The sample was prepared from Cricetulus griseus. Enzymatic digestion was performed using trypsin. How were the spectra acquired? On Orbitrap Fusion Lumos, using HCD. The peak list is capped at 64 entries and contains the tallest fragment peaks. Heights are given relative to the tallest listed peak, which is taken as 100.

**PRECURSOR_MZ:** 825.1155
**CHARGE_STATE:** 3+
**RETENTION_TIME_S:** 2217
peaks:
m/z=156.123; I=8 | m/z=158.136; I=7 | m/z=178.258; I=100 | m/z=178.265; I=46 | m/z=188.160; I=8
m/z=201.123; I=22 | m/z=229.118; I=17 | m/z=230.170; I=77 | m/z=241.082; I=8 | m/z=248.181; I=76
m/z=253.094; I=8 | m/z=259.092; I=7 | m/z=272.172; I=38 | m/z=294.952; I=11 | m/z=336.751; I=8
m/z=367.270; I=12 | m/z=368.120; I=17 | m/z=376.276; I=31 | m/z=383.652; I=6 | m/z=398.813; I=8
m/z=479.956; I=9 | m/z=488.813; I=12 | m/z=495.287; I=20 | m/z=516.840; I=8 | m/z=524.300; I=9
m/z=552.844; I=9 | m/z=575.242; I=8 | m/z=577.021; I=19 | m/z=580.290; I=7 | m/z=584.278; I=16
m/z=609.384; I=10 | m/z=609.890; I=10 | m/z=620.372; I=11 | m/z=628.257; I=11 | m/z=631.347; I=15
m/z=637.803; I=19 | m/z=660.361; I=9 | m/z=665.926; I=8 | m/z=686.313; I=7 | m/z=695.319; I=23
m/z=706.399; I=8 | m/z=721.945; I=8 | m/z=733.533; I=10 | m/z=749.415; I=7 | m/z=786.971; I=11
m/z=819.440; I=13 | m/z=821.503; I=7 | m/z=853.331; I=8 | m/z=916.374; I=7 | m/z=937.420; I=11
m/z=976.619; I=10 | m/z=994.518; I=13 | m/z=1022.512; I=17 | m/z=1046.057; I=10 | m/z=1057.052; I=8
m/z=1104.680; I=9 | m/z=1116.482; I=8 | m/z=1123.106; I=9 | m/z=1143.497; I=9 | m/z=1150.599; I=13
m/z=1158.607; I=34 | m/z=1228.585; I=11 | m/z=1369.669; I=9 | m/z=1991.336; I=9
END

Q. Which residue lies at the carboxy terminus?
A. Lysine [K].

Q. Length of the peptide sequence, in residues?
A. 16 residues in total.

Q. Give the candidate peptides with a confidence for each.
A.
1) VEEEEERNQILQNEK[TMT6plex]K[TMT6plex] 99%

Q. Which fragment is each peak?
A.
376.276,y1
733.533,y2
367.270,y2++
976.619,y4
488.813,y4++
1104.680,y5
552.844,y5++
609.384,y6++
665.926,y7++
786.971,y9++
1123.106,y14++
229.118,b2
1143.497,b9
1369.669,b11
201.123,a2
819.440,p-NH3+++
230.170,cleaved tag
609.890,y6++ isotope

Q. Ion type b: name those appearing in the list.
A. b2, b9 and b11.